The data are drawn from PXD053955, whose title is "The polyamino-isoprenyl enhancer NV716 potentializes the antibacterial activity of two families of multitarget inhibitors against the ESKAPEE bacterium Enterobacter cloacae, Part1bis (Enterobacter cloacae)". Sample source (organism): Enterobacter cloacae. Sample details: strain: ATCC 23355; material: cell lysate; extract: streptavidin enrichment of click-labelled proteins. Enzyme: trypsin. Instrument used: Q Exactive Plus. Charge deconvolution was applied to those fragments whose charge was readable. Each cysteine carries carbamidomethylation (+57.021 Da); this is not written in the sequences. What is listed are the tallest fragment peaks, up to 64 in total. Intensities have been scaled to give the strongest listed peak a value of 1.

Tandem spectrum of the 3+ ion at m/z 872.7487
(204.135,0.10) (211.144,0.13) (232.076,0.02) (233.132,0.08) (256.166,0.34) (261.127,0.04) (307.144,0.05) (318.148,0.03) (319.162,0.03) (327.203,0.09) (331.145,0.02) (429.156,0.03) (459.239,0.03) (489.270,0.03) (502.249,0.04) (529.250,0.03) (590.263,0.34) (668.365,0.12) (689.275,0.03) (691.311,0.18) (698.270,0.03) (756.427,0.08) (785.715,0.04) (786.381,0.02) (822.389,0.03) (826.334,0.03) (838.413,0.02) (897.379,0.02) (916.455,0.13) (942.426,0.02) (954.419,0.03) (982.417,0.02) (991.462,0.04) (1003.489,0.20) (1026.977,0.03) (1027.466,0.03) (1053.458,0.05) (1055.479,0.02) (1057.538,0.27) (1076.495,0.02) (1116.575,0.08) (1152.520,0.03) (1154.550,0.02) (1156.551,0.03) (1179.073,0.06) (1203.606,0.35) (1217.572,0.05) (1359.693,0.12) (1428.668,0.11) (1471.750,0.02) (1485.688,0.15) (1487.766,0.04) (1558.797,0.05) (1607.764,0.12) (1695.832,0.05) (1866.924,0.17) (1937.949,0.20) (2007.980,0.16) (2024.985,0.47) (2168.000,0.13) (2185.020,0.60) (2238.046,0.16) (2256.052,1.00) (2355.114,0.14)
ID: no reliable match